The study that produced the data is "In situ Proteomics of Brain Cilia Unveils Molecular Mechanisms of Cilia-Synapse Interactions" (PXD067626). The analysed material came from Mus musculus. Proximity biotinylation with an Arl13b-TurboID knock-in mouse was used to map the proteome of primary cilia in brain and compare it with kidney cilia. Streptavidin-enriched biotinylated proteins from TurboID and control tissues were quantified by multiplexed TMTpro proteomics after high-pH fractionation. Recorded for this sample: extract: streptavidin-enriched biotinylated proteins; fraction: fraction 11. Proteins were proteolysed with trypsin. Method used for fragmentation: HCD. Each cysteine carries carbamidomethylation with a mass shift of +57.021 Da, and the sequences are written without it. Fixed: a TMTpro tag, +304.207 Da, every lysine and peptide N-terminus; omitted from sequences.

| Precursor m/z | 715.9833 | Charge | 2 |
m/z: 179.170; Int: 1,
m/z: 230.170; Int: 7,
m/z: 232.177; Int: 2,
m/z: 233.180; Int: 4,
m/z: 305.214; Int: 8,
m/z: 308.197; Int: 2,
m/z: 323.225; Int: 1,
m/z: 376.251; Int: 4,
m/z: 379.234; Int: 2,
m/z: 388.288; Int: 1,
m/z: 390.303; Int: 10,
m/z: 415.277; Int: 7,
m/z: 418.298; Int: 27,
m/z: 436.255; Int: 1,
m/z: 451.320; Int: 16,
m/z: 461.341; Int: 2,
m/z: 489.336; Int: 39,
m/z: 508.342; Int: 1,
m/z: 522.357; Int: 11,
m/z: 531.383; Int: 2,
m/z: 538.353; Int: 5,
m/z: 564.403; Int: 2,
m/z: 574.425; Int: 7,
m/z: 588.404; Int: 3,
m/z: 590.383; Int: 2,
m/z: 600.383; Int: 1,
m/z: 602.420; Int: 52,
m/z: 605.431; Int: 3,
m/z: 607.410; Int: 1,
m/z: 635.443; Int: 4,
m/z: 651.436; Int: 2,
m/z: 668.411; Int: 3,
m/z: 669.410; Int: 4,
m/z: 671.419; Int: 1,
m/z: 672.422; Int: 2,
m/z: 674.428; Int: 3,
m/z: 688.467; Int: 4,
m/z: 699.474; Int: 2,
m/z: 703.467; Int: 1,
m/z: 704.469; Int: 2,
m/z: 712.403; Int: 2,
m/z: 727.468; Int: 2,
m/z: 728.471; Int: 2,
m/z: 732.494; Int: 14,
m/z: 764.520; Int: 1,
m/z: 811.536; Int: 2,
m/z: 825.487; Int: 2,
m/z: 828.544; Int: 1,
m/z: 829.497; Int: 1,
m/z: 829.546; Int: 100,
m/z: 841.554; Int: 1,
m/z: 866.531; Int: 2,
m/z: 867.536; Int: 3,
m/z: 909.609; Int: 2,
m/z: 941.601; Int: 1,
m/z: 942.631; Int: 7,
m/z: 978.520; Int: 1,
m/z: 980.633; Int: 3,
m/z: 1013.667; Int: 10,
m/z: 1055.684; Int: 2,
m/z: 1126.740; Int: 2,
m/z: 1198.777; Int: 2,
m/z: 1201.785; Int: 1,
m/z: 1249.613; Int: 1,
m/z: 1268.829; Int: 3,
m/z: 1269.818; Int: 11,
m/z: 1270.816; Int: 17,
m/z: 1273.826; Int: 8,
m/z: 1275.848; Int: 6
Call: IALPPIAK
Estimated confidence: 99%
Lower-ranked matches: none
Theoretical neutral mass: 1429.9518 Da
Backbone bonds with an ion: 7 of 7
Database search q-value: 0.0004
Species: Mus musculus
Precursor neutral mass: 1429.952 Da
Cleavage: one end was not made by the enzyme
Residues whose order the peaks leave open: none
Ions assigned:
  305.21 intact tag
  308.20 int LPP
  379.23 int ALPP
  390.30 a1
  415.28 y5²⁺
  418.30 b1
  451.32 y1
  461.34 a2
  489.34 b2
  522.36 y2
  574.43 a3
  602.42 b3
  635.44 y3
  699.47 b4
  732.49 y4
  829.55 y5
  909.61 b6
  942.63 y6
  1013.67 y7